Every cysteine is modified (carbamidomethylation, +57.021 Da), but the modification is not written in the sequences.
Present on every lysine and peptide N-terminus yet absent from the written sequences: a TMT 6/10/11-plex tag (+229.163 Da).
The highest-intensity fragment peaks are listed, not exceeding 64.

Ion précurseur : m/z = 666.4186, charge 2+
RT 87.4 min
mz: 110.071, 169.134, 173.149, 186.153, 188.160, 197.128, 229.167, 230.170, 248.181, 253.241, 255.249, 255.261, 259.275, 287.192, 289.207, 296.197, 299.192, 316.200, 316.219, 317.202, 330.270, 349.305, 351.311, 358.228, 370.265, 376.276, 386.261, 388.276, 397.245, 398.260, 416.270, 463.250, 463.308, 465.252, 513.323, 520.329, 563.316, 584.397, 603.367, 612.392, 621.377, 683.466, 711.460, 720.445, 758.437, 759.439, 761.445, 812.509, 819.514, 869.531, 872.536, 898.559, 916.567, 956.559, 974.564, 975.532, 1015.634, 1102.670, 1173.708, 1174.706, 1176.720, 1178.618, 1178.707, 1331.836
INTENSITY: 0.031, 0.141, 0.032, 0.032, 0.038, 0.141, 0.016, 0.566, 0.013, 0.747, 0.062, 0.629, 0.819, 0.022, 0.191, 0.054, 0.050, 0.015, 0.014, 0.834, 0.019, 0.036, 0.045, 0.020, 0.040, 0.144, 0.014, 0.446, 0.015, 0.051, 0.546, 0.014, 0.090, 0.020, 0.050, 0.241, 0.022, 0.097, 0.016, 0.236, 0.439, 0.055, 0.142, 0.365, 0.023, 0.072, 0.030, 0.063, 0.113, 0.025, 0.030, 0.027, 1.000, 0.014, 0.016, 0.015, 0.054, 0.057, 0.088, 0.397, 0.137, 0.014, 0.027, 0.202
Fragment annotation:
mz,ion
916.567,y7
317.202,b1
230.170,intact tag
416.270,b2
388.276,a2
621.377,y4
720.445,y5
520.329,y3
612.392,b4
1331.836,p
289.207,a1
376.276,y1
711.460,b5
169.134,internal-VP-CO
197.128,internal-VP
819.514,y6
584.397,a4
463.308,y2
812.509,b6
683.466,a5
296.197,internal-VPV
1015.634,y8
398.260,b2-H2O
513.323,b3
898.559,y7-H2O
869.531,b7
603.367,y4-H2O
397.245,internal-PVVT
956.559,b8
Peptide call: SVPVVTGSK
Reliability: very high
Modified residues: only the fixed ones
Molecular formula: C54[13C]8H108N12[15N]2O17
Calculated monoisotopic mass: 1330.8226 Da
Mass error: +0.0 ppm
Share of listed intensity explained: 63%
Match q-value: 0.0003
Protein: Prohibitin (MGAL_10B041228, A0A8B6G5S6)
Protein positions: 73-81
Precursor neutral mass: 1330.823 Da
Stretches of unproven order: none

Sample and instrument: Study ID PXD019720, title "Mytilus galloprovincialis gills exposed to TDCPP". Source organism: Mytilus galloprovincialis. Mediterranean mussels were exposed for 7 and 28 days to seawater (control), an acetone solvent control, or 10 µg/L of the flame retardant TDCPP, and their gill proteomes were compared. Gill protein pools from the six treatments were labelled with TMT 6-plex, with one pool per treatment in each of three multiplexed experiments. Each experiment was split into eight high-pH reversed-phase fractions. Experimental condition: run type: fraction series; material: gills; mixed conditions: control, solvent control (acetone) and TDCPP 10 µg/L at 7 and 28 days; extract: high pH reversed-phase peptide fraction; fraction: fraction 6. The protein sample was treated with trypsin for digestion. The mass spectrometer used for acquisition was LTQ Orbitrap Elite.